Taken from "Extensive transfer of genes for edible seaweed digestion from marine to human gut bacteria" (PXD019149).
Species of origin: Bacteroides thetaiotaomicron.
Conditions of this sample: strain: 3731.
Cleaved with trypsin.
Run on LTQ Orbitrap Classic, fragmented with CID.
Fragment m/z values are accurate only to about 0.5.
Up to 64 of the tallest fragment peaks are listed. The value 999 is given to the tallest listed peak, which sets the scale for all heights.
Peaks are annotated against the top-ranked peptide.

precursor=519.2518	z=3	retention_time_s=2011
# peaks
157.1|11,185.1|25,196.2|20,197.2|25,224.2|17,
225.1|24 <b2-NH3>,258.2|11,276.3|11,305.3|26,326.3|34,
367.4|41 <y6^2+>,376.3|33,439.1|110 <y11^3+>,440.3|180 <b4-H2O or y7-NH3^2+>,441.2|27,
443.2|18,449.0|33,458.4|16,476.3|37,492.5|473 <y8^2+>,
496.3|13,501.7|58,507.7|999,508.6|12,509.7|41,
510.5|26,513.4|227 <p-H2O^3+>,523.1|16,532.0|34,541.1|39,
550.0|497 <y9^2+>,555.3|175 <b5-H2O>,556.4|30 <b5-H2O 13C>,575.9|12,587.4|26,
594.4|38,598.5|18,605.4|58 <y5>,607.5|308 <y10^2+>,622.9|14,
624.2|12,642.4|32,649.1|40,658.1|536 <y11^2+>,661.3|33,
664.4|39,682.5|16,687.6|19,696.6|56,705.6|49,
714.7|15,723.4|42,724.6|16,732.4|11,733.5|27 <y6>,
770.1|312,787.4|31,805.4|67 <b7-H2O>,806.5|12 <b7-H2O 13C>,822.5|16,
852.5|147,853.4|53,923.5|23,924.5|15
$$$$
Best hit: QLTDDSYKESIEK
Chance of being right: 0.99
Next best: n/a
Formula: C66H106N16O27 | Error: -5.0 ppm | Explained intensity: 51% | Precursor neutral mass: 1554.734 Da